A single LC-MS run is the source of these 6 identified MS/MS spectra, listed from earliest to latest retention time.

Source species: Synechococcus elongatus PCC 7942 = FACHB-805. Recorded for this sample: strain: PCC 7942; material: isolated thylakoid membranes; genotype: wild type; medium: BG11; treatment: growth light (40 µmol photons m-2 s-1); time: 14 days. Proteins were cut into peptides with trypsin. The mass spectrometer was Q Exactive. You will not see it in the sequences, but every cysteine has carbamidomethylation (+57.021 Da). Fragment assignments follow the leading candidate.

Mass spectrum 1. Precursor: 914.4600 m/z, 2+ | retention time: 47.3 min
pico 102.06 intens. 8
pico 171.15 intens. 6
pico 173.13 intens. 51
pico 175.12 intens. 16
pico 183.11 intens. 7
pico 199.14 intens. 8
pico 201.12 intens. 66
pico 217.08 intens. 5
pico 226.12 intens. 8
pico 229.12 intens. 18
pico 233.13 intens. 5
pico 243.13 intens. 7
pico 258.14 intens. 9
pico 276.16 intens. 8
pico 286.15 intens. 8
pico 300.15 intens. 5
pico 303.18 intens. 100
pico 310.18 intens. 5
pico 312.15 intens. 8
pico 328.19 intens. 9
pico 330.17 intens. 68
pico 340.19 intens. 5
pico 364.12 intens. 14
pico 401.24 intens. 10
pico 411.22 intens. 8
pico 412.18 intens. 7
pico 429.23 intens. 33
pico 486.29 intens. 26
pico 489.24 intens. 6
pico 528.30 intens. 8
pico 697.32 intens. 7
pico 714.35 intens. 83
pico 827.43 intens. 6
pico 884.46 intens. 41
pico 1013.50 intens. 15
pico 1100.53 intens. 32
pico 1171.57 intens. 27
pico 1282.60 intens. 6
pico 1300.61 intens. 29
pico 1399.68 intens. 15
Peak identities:
303.18 y2
714.35 y6
330.17 b3
201.12 b2
173.13 a2
884.46 y8
429.23 b4
1100.53 y10
1300.61 y12
1171.57 y11
229.12 internal-EV
175.12 y1
1013.50 y9
1399.68 y13
401.24 a4
328.19 internal-EVV
312.15 b3-H2O
286.15 y2-NH3
102.06 E immonium
528.30 b5
411.22 b4-H2O
226.12 internal-PQ
199.14 internal-VV
243.13 internal-LE
697.32 y6-NH3
183.11 b2-H2O
412.18 internal-PQAD
827.43 y7
171.15 internal-VV-CO
489.24 y4
1282.60 y12-H2O
300.15 internal-VEA
310.18 internal-EVV-H2O
217.08 internal-SE
Proposed sequence: SLEVVEASEGLPQADQR (confidence 0.99)
Modifications: none
Molecular formula: C76H126N22O30
Peptide ends: one end was not made by the enzyme

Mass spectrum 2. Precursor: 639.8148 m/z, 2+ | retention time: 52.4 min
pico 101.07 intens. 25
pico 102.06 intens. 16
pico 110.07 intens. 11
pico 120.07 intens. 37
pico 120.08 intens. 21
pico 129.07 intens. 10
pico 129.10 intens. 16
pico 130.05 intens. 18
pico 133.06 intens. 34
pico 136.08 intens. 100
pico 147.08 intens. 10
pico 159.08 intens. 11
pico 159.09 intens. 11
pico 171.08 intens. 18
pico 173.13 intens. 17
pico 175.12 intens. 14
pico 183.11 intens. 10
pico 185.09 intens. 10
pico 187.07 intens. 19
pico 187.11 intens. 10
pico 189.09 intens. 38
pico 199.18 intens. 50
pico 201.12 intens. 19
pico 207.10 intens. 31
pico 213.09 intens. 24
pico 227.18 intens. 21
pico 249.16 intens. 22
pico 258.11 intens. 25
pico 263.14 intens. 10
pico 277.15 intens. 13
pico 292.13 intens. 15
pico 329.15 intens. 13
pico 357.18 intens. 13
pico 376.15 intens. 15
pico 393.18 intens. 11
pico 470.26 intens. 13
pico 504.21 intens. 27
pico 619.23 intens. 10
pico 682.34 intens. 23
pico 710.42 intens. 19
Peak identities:
136.08 Y immonium
199.18 a2
189.09 y2-H2O
120.07 y1
207.10 y2
504.21 internal-PDYQ
101.07 Q immonium
682.34 b7
227.18 b2
102.06 y1-H2O
376.15 internal-PDY
357.18 internal-LGAD
470.26 b5
Proposed sequence: ILGADPDYQVST (confidence 0.85)
Modifications: none
Molecular formula: C56H87N13O21
Peptide ends: one end was not made by the enzyme

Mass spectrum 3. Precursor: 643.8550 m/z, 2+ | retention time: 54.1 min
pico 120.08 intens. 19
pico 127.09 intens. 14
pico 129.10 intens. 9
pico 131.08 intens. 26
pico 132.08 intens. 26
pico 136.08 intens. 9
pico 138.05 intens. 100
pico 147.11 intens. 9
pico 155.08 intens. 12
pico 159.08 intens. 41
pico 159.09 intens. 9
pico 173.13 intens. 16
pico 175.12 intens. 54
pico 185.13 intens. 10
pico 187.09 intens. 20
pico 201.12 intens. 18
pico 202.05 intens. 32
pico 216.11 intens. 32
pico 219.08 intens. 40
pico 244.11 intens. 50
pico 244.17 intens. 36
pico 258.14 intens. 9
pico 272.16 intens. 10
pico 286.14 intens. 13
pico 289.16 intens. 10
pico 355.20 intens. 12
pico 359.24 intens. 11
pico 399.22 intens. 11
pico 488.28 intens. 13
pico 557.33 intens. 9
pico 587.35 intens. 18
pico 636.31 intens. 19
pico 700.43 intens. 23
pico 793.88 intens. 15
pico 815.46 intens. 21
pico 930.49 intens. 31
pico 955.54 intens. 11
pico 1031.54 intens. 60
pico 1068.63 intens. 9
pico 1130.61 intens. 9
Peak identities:
219.08 b2
244.17 y2
155.08 b2-CH4SO
355.20 y3-H2O
955.54 y9
557.33 y5
129.10 y1-H2O
147.11 y1
1068.63 y10
Proposed sequence: AM[Oxidation]LGDLIIAEPK (confidence 0.90)
Modifications: oxidation on M2
Molecular formula: C57H99N13O18S
Peptide ends: one end was not made by the enzyme

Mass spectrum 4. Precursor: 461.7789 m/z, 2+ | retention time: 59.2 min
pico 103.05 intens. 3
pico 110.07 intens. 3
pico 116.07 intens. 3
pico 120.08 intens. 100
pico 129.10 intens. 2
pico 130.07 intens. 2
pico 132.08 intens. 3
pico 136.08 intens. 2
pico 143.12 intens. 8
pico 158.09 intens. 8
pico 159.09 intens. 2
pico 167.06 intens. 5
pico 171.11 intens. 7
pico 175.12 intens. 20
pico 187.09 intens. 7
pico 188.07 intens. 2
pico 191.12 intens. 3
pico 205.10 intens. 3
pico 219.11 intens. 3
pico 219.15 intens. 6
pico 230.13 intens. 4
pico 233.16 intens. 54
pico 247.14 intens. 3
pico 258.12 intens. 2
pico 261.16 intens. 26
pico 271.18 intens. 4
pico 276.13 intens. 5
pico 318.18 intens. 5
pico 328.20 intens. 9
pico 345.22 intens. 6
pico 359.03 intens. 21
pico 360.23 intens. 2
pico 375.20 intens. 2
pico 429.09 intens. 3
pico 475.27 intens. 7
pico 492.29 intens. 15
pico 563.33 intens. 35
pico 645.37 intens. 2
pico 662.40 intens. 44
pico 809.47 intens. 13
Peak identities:
120.08 F immonium
233.16 a2
662.40 y6
563.33 y5
261.16 b2
175.12 y1
492.29 y4
809.47 y7
328.20 y3-NH3
158.09 y1-NH3
143.12 internal-VA-CO
171.11 internal-VA
475.27 y4-NH3
219.15 internal-FV-CO
345.22 y3
276.13 internal-AFG
318.18 internal-FVA
271.18 y2-NH3
219.11 internal-AF
247.14 internal-FV
191.12 internal-AF-CO
205.10 internal-FG
645.37 y6-NH3
360.23 b3
375.20 internal-VAFG
Proposed sequence: LFVAFGLR (confidence 0.99)
Modifications: none
Molecular formula: C46H71N11O9
Peptide ends: one end was not made by the enzyme

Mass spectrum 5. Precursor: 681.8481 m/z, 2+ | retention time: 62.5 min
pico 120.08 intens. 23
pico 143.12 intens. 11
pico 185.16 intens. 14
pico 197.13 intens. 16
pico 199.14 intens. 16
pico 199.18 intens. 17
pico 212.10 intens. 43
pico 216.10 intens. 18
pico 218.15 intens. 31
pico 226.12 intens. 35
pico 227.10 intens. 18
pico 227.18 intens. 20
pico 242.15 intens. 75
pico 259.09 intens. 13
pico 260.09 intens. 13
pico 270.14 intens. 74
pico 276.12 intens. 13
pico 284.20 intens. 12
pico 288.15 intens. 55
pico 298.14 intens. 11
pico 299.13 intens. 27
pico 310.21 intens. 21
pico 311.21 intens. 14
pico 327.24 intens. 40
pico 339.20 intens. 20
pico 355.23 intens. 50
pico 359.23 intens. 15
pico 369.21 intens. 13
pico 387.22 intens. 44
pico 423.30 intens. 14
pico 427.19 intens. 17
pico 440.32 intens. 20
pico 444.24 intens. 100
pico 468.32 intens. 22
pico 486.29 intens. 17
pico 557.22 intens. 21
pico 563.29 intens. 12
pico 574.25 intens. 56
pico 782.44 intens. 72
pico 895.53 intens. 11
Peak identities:
270.14 b3-H2O
574.25 y5
288.15 b3
355.23 internal-VVVG
387.22 b4
299.13 internal-PNS
120.08 F immonium
557.22 y5-NH3
427.19 internal-PNSQ
486.29 b5
359.23 a4
259.09 y2-NH3
369.21 b4-H2O
276.12 y2
Proposed sequence: SSLVVVGFPNSQE (confidence 0.90)
Modifications: none
Molecular formula: C60H95N15O21
Peptide ends: one end was not made by the enzyme

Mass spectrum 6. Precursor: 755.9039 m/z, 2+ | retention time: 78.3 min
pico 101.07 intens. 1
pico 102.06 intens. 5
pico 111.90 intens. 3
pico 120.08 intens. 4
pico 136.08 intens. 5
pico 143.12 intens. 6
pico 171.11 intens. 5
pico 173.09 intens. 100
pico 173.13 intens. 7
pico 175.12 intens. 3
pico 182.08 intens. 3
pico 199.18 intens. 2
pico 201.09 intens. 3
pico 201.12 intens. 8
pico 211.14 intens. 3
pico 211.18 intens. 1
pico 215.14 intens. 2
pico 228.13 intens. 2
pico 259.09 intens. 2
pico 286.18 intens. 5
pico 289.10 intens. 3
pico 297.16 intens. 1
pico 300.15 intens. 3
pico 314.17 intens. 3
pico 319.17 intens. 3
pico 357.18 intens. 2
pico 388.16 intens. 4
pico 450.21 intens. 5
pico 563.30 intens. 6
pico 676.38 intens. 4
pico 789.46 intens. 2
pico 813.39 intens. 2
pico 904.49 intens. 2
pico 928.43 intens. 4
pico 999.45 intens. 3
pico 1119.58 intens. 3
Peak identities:
173.09 y2
143.12 a2
286.18 y3
171.11 b2
102.06 E immonium
928.43 b9
201.09 internal-EA
300.15 b3
314.17 internal-IEA
211.14 internal-LP
357.18 b4
259.09 internal-EE
Proposed sequence: GLEGIEAEELAILPG (confidence 0.85)
Modifications: none
Molecular formula: C67H111N15O24
Peptide ends: one end was not made by the enzyme